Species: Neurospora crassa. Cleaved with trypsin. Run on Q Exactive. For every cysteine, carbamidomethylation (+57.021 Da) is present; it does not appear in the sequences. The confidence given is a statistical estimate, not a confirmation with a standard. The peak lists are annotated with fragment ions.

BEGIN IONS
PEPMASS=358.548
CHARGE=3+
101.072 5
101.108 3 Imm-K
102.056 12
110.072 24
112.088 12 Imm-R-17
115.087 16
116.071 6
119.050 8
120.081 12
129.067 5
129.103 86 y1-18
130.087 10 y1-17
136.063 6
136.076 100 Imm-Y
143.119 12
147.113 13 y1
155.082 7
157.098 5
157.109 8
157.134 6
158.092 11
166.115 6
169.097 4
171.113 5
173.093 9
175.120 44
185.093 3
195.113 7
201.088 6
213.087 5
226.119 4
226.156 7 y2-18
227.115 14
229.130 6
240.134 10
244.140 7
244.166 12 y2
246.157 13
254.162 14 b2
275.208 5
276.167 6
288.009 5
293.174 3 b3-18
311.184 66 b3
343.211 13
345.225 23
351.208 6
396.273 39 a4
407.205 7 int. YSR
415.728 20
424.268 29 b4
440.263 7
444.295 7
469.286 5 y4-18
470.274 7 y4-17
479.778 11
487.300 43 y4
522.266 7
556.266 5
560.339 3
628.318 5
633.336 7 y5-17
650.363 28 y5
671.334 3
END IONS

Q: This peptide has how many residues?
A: Peptide length = 9 residues.

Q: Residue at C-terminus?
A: Lysine [K].

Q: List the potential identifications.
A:
1) RPGIYSRPK, 90%

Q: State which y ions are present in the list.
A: y1, y2, y4 and y5.